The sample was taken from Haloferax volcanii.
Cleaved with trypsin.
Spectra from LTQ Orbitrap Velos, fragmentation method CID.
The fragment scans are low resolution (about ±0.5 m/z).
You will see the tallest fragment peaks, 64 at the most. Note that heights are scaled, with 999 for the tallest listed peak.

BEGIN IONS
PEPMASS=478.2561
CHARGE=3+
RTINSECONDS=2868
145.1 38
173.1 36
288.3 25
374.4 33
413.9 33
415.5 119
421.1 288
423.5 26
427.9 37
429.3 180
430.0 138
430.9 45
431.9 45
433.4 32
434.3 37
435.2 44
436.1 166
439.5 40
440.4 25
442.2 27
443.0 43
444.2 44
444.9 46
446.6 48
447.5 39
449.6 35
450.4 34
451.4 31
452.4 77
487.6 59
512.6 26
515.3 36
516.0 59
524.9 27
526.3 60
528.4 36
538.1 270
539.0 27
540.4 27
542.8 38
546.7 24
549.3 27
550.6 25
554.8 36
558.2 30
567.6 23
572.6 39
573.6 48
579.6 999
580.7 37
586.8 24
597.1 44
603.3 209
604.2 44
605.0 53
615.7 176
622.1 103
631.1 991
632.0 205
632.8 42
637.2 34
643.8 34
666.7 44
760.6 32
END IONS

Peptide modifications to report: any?
Nope.

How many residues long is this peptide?
12 residues in total.

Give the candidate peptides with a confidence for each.
1. TAWTLNNSKEIR, 99%

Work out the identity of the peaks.
  173.1 b2
  288.3 y2
  421.1 y10(3+)
  436.1 b8-H2O(2+) or b8-NH3(2+)
  538.1 y9(2+)
  622.1 y10-H2O(2+)
  631.1 y10(2+)

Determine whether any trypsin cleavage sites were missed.
1 altogether: after K9.

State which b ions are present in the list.
b2.